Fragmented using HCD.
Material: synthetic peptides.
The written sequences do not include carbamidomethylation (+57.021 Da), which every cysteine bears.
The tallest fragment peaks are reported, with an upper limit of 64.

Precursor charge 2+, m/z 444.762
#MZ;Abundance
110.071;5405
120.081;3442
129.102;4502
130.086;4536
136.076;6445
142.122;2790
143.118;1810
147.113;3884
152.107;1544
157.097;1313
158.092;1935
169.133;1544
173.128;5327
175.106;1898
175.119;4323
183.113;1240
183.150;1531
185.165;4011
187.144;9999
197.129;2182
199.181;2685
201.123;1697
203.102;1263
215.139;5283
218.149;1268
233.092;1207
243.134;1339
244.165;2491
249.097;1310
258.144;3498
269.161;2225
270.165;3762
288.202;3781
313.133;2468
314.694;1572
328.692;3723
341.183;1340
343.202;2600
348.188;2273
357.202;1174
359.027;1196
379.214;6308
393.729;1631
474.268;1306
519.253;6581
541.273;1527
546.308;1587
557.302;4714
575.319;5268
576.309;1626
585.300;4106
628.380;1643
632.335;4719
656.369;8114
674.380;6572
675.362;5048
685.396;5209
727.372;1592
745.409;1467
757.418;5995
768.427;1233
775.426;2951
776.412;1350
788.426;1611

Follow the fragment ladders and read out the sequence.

For precursor m/z 444.762 and charge 2+: neutral mass 887.509 Da.

For the y series, read from the C-terminus and start from water plus a proton (19.018):
y1 175.119: +156.101 = R
y2 288.202: +113.083 = L/I
y(n) 474.268: +186.066 = a gap consistent with W, or A + D, or E + G
y(n) 575.319: +101.051 = T
y(n) 674.380: +99.061 = V
y(n) 775.426: +101.046 = T
How far from the last y ion to MH+? 113.09 = L/I

So far the sequence reads LTVT{186.066}LR, with masses in place of the unread parts. Mass does not tell L from I, so L stands for either.

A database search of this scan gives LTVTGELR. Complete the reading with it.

GE accounts for the 186.066 gap (calc. 186.064).
Calculated mass 887.508 Da; observed 887.509 Da.

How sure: confident
Explained peaks: 158.092 (y1-NH3), 175.119 (y1), 187.144 (a2), 197.129 (b2-H2O), 215.139 (b2), 258.144 (int(VTG)), 288.202 (y2), 328.692 (y6-H2O²⁺), 379.214 (y7-H2O²⁺), 474.268 (y4), 557.302 (y5-H2O), 575.319 (y5), 656.369 (y6-H2O), 674.380 (y6), 757.418 (y7-H2O), 775.426 (y7)